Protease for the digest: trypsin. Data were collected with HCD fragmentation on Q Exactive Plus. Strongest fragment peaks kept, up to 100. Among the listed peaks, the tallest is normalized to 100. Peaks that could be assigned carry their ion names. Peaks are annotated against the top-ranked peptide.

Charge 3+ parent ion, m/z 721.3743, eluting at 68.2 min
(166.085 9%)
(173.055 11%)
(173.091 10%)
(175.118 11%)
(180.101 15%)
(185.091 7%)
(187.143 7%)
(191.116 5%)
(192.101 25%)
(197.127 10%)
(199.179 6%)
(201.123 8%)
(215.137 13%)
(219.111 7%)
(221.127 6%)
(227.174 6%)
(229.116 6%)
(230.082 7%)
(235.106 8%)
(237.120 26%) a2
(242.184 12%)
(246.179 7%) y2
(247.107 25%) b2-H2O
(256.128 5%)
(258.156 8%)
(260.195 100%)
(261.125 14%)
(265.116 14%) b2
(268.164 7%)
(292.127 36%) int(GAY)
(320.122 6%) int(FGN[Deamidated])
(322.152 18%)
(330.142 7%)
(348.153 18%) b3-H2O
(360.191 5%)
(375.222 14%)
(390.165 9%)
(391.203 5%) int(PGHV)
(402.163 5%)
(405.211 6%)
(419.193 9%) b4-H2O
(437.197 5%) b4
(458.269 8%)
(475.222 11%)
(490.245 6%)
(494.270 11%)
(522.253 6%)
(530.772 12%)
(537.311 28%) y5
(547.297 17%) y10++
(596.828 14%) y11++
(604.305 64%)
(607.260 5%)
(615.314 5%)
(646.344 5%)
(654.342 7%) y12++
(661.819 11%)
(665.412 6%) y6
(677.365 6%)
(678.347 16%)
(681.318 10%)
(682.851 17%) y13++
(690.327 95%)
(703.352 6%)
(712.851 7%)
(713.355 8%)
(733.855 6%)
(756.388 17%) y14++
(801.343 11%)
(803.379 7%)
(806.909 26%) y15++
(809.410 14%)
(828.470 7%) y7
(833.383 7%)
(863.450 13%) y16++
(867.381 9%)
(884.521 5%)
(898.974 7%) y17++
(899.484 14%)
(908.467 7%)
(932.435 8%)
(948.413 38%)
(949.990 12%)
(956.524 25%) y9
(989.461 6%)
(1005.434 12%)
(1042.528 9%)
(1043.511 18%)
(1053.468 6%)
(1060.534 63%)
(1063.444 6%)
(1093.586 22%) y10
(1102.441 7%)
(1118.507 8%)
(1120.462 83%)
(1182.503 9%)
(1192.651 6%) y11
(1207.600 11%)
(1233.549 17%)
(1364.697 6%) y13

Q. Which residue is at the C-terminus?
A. K, that is, lysine.

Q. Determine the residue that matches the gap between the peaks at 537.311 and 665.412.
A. Subtraction gives 128.101, which matches the residue mass of lysine (K) (128.095).

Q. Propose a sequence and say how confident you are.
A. YTTALTFGN[Deamidated]VHGAYKPGHVK [high, 99%]